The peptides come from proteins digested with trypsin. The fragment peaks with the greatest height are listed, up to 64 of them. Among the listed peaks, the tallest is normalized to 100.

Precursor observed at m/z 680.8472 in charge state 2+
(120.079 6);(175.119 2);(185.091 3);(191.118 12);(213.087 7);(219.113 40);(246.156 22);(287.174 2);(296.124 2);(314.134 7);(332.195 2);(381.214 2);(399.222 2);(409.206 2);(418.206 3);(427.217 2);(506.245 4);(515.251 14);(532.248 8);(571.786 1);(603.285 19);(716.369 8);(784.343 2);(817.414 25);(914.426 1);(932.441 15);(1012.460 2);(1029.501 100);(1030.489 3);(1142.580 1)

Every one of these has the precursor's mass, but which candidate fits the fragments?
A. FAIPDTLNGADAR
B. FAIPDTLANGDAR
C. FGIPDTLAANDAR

B, FAIPDTLANGDAR. The counts of b and y ions that match are 13 for A, 15 for B and 2 for C.

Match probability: 99%
Fragment matches: [(175.119, "y1"), (246.156, "y2"), (418.206, "y4"), (532.248, "y5"), (603.285, "y6"), (716.369, "y7"), (817.414, "y8"), (409.206, "y8²⁺"), (932.441, "y9"), (1029.501, "y10"), (515.251, "y10²⁺"), (1142.580, "y11"), (571.786, "y11²⁺"), (219.113, "b2"), (332.195, "b3"), (914.426, "y9-H2O"), (1012.460, "y10-NH3"), (506.245, "y10-H2O²⁺"), (191.118, "a2"), (185.091, "internal PD-CO"), (213.087, "internal PD"), (296.124, "internal PDT-H2O"), (314.134, "internal PDT"), (427.217, "internal IPDT"), (120.079, "imm F")]